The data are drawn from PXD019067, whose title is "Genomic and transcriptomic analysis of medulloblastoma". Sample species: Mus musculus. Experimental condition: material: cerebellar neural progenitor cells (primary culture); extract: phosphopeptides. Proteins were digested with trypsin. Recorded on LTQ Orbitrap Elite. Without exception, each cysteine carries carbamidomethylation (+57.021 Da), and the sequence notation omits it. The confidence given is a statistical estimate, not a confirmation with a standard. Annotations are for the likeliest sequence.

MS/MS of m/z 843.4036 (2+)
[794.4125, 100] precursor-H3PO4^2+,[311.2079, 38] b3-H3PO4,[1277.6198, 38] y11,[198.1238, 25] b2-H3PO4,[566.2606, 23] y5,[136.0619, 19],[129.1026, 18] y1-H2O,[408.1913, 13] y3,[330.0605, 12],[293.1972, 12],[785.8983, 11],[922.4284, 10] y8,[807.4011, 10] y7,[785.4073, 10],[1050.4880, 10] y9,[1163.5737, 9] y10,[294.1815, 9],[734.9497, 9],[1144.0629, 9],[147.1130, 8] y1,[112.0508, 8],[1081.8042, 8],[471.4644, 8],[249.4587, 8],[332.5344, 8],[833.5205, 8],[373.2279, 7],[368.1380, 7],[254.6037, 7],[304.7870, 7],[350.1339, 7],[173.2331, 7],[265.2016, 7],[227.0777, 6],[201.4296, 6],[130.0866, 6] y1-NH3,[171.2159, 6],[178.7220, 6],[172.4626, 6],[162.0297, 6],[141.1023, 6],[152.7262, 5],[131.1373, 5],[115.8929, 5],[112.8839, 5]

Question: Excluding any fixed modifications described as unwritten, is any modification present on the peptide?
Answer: Yes, report phosphorylation on S1.

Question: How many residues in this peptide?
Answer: Peptide length = 14 residues.

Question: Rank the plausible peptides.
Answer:
- S[+79.9663]KINLQDLQGTCTK	99%

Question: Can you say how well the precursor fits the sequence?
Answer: Theory gives m/z 843.4000; the error is then +4.2 ppm.

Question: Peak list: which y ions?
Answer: y1, y3, y5, y7, y8, y9, y10 and y11.

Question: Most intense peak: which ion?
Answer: The annotation at m/z 794.4125 is precursor-H3PO4^2+, which stands for the whole peptide after loss of phosphoric acid.

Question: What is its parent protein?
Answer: 3-hydroxy-3-methylglutaryl-coenzyme A reductase (Hmgcr, Q01237), residues 871 to 884.